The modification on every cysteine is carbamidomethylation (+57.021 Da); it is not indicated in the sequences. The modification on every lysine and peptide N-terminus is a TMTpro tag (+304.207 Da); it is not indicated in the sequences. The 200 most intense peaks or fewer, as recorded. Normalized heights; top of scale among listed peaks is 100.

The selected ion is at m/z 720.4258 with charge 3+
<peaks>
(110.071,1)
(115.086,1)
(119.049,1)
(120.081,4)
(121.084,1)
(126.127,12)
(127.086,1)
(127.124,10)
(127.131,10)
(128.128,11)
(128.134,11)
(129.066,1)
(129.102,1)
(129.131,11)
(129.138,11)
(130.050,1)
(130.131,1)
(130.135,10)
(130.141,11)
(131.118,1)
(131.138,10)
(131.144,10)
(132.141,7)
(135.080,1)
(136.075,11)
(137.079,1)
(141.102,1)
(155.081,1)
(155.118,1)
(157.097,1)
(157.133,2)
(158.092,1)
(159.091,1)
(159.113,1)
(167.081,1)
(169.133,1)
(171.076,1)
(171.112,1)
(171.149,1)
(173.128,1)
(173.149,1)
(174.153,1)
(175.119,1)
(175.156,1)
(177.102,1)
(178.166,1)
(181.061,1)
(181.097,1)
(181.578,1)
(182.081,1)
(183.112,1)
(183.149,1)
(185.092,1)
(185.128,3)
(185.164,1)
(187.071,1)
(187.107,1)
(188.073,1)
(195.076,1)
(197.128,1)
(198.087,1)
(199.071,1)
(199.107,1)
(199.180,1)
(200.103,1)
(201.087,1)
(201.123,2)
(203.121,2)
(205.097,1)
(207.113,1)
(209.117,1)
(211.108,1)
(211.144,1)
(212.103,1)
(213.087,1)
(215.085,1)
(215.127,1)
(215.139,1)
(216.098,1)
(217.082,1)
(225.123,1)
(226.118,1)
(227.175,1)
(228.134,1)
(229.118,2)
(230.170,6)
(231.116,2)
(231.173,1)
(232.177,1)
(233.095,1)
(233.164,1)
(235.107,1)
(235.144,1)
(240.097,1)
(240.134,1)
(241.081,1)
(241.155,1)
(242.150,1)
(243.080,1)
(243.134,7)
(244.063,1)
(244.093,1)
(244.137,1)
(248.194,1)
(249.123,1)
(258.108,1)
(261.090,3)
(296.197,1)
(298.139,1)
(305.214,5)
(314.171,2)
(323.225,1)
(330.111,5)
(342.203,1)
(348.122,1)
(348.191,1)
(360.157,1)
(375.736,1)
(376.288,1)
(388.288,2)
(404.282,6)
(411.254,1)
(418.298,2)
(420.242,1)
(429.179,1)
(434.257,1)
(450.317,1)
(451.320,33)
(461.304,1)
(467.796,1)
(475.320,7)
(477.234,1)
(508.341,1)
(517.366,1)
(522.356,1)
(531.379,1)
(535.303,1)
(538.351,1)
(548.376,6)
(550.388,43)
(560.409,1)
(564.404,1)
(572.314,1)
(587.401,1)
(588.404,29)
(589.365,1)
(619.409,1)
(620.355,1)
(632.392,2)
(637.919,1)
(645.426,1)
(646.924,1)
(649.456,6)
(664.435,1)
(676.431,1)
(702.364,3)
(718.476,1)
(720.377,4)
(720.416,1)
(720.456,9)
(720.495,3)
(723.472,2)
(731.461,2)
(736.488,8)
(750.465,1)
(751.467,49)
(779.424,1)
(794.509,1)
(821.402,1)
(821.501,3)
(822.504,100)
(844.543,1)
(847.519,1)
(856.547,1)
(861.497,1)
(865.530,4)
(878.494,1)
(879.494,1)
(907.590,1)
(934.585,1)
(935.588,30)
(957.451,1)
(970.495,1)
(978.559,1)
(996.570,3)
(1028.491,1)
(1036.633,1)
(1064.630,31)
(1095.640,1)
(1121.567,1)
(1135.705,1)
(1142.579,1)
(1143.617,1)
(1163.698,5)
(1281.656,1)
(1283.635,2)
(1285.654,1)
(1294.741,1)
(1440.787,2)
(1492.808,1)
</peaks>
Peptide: VALYALEVMESVVK 99%
Mods: only the fixed ones; Molecular formula: C87[13C]14H169N17[15N]4O27S; Explained intensity: 83%; Protein match: Hepatocyte growth factor-regulated tyrosine kinase substrate (Hgs, Q99LI8); Position in protein: 60-73; Stretches of unproven order: none
Interpreted peaks:
451.320,y1
550.388,y2
649.456,y3
736.488,y4
865.530,y5
996.570,y6
1095.640,y7
878.494,y13²⁺
404.282,b1
475.320,b2
588.404,b3
751.467,b4
822.504,b5
935.588,b6
1064.630,b7
1163.698,b8
1294.741,b9
718.476,y4-H2O
847.519,y5-H2O
978.559,y6-H2O
1492.808,b11-H2O
376.288,a1
560.409,a3
723.472,a4
794.509,a5
907.590,a6
1036.633,a7
1135.705,a8
157.133,int(AL-CO)
159.113,int(SV-CO)
185.128,int(AL)
187.107,int(SV)
199.071,int(ES-H2O)
201.123,int(EV-CO)
203.121,int(VM-CO)
207.113,int(YA-CO)
211.108,int(EV-H2O)
215.139,int(LE-CO)
217.082,int(ES)
225.123,int(LE-H2O)
229.118,int(EV)
231.116,int(VM)
233.095,int(ME-CO)
235.107,int(YA)
243.080,int(ME-H2O)
243.134,int(LE)
261.090,int(ME)
314.171,int(ALE)
330.111,int(MES-H2O)
342.203,int(LEV)
348.122,int(MES)
348.191,int(ALY)
360.157,int(EVM)
477.234,int(YALE)
136.075,immonium Y
305.214,whole tag
126.127,reporter ion
127.124,reporter ion
127.131,reporter ion
128.128,reporter ion
128.134,reporter ion
129.131,reporter ion
129.138,reporter ion
130.131,reporter ion
130.135,reporter ion
130.141,reporter ion
131.138,reporter ion
131.144,reporter ion
132.141,reporter ion
137.079,immonium Y 13C
244.137,int(LE) 13C

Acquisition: Source species: Mus musculus. The study asks whether the phosphatases Phlpp1 and Phlpp2 regulate endochondral ossification and how their loss changes chondrocyte signaling. Chondrocytes from wild type, Phlpp1-/-, Phlpp2-/- and Phlpp1/2 double knockout mice were profiled by TMTpro-multiplexed total and phospho-proteomics, alongside transcriptomics. Sample details: material: chondrocytes; extract: total protein (unenriched); fraction: 08. The protein sample was treated with trypsin for digestion. MS used: Orbitrap Fusion Lumos.